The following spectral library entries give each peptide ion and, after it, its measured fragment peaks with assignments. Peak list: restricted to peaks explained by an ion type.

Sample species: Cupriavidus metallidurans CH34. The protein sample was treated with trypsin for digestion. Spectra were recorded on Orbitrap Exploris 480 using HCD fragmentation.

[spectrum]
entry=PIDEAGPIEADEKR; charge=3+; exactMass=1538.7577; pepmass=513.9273
155.0811; 19 = int GP
159.0760; 6 = int AD-CO
175.1188; 39 = y1
183.1489; 100 = a2
187.0716; 8 = int AD
211.1438; 15 = b2
217.0817; 12 = int DE-CO
229.1184; 8 = int ID
245.0762; 24 = int DE
303.2140; 30 = y2
316.1139; 12 = int DEA
326.1708; 18 = b3
365.1805; 7 = y6-H2O^2+
432.2570; 29 = y3
455.2143; 9 = b4
479.2527; 16 = y8^2+
507.7607; 14 = y9^2+
526.2518; 6 = b5
529.2703; 10 = y4-H2O
543.2852; 8 = y10^2+
547.2816; 23 = y4
555.2776; 10 = a6
565.2618; 12 = b6-H2O
583.2719; 44 = b6
618.3206; 58 = y5
729.3505; 16 = y6-H2O
747.3622; 98 = y6
775.3928; 7 = b8-H2O
793.4044; 8 = b8
860.4470; 28 = y7
957.4999; 22 = y8
1014.5161; 25 = y9
1085.5558; 9 = y10
Estimated confidence: 0.99